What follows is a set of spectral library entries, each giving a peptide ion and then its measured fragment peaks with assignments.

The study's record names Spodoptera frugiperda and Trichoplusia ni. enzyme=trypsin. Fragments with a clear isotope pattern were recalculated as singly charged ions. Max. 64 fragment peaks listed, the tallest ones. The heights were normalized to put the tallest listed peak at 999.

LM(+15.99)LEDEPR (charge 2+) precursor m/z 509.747
120.081	75	?
129.102	129	?
136.075	40	?
141.104	17	?
147.113	35	?
147.476	17	?
175.118	34	y(1)
178.210	65	?
180.102	595	?
188.891	22	?
189.087	25	?
197.093	39	?
197.128	96	b(2)-CH4SO
208.184	19	?
216.100	22	?
221.129	29	?
226.118	44	?
233.132	31	a(2)
244.101	34	?
244.130	82	?
244.166	30	?
255.146	43	y(2)-NH3
261.127	143	b(2)
261.156	343	?
267.195	23	?
272.172	290	y(2)
282.143	24	?
345.157	30	?
362.205	114	?
401.214	47	y(3)
421.205	75	?
474.251	39	?
476.257	21	?
491.259	186	?
516.241	117	y(4)
645.282	387	y(5)
743.331	30	?
758.369	999	y(6)
768.349	26	?
833.450	29	?
841.400	94	y(7)-CH4SO
905.407	98	y(7)
954.488	173	?
Posterior probability: 99%

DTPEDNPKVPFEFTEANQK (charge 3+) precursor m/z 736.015
120.082	42	imm. F
129.102	112	y(1)-H2O
144.066	131	?
169.134	92	?
189.087	202	a(2)
197.129	95	?
199.107	34	?
217.081	74	b(2)
217.134	94	?
226.155	162	?
227.103	91	?
244.166	28	?
245.096	104	?
245.129	76	?
312.156	148	?
342.129	62	int(PED)
344.199	65	int(VPF)
352.210	57	?
358.179	31	?
374.172	81	int(PFE)
389.217	33	y(3)
410.278	69	?
456.174	137	int(PEDN)
460.253	131	y(4)
507.788	33	?
509.309	163	?
589.292	133	y(5)
605.791	101	y(10)^2+
606.382	116	?
664.319	33	?
681.324	172	int(PEDNPK)
690.343	177	y(6)
703.415	999	?
762.376	102	?
767.904	58	y(13)^2+
780.392	195	?
790.483	57	?
818.446	113	?
837.412	229	y(7)
873.521	72	?
882.429	53	y(15)^2+
891.531	70	?
923.463	84	?
924.465	162	?
966.453	190	y(8)
990.595	68	?
995.493	70	y(17)^2+
998.465	26	?
1014.564	152	?
1015.549	160	?
1016.570	28	?
1085.608	28	?
1113.529	73	y(9)
1114.515	58	?
1119.644	60	?
1128.583	55	?
1153.564	44	?
1168.556	33	?
1190.687	253	?
1210.575	560	y(10)
1212.566	32	?
1275.643	28	?
1892.908	41	y(16)
1990.946	203	?
Posterior probability: 99%